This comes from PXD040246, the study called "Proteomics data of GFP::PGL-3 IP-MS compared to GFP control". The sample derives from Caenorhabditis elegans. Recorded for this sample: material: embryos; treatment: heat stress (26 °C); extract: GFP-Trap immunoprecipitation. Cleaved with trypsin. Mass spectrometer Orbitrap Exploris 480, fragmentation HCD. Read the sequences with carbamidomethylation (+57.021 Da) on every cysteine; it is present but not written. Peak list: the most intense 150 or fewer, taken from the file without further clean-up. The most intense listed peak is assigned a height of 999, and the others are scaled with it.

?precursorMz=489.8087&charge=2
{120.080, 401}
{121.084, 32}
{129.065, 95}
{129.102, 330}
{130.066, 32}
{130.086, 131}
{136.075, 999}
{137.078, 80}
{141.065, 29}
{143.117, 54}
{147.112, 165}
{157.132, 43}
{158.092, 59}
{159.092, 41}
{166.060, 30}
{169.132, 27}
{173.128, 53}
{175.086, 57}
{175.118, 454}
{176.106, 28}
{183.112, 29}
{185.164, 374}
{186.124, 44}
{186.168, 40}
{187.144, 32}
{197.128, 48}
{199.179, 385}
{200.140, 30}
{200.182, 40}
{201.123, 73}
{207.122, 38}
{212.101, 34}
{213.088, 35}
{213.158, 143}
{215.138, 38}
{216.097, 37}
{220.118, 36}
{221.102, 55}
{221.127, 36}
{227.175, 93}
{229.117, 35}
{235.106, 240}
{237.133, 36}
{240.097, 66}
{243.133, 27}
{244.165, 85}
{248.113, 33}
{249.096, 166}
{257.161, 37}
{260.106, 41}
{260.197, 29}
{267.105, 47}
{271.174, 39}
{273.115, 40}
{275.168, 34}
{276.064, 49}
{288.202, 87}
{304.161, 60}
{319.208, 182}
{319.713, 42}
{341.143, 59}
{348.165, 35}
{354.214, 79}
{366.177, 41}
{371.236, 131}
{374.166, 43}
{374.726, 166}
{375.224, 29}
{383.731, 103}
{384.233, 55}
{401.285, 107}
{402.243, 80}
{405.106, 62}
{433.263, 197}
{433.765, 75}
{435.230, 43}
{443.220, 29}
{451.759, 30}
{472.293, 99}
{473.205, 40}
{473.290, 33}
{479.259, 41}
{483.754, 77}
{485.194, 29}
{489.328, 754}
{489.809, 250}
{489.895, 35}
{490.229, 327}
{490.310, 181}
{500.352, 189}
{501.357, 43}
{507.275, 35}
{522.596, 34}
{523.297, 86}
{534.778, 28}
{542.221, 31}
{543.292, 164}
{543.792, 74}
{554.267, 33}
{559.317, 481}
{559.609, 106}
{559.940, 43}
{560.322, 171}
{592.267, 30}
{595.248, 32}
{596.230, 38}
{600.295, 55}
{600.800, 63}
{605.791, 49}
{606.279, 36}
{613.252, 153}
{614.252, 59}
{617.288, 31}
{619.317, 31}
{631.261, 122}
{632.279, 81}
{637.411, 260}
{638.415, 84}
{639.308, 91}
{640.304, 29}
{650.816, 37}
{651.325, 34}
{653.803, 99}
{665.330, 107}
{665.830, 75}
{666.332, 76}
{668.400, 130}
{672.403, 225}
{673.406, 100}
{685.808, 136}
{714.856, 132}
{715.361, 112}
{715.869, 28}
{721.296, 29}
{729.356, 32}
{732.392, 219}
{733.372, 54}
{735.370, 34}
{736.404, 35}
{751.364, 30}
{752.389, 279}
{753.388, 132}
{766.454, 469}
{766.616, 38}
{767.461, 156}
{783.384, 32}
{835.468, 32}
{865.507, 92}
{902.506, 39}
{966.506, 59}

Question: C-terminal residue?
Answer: R, arginine.

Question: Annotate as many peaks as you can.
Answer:
  158.092 y1-17
  175.118 y1
  185.164 a2
  186.168 a2 M+1
  213.158 b2
  271.174 y2-17
  288.202 y2
  319.208 y5^2
  319.713 y5^2 M+1
  348.165 VEH-18 internal
  366.177 VEH internal
  374.726 y6-18^2
  375.224 y6-18^2 M+1
  383.731 y6^2
  384.233 y6^2 M+1
  401.285 y3
  433.263 y7^2
  433.765 y7^2 M+1
  479.259 b4
  489.809 precursor^2
  490.310 precursor^2 M+1
  500.352 y4
  501.357 y4 M+1
  637.411 y5
  638.415 y5 M+1
  766.454 y6
  767.461 y6 M+1

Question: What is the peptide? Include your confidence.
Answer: LVEHVLLR [0.99]

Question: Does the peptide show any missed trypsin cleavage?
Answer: No site was missed.

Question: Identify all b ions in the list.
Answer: b2 and b4.

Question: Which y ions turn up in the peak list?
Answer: y1, y2, y3, y4, y5, y6 and y7.